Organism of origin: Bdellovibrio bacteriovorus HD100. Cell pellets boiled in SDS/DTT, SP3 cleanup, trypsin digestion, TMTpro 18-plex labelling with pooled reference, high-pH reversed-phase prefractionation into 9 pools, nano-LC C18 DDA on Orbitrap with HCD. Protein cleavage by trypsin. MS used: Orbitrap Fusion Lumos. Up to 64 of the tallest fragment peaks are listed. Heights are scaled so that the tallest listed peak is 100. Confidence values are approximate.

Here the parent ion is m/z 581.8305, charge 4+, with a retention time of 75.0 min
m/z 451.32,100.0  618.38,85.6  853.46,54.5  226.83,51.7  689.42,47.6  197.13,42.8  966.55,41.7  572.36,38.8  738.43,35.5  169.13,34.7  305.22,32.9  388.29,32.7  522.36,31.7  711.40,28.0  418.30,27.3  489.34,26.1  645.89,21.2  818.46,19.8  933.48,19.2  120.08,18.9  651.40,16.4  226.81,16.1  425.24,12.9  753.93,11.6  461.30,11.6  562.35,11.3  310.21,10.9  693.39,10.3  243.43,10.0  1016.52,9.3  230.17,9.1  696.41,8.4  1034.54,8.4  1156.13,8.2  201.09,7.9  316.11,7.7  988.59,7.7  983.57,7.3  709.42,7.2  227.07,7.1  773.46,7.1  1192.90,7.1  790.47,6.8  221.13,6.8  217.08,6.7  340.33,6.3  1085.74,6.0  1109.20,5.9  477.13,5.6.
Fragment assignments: Imm-F at 120.08, internal AE at 201.09, internal DT at 217.08, whole tag at 305.22, internal AED at 316.11, b1 at 418.30, y1 at 451.32, b2 at 489.34, internal K(tmtpro)E at 562.35, y4^2 at 572.36, b3 at 618.38, y5^2 at 645.89, b4 at 689.42, y3-H2O at 693.39, y6^2 at 696.41, internal FK(tmtpro)E at 709.42, y3 at 711.40, y7^2 at 753.93, a5 at 790.47, b5 at 818.46, b6 at 933.48, b7-H2O at 1016.52, b7 at 1034.54
Call: (tmtpro)-LAEAEDTFK(tmtpro)EMK(tmtpro)
Assignment confidence: 0.99
Precursor mass error: +0.6 ppm | Explained intensity: 54% | Protein match: Adventurous gliding motility protein U (B9G79_14345, A0A1Z3NB59) | Position in protein: 910-921 | Taxon: Bdellovibrio bacteriovorus | Order not shown by the fragments: E10-M11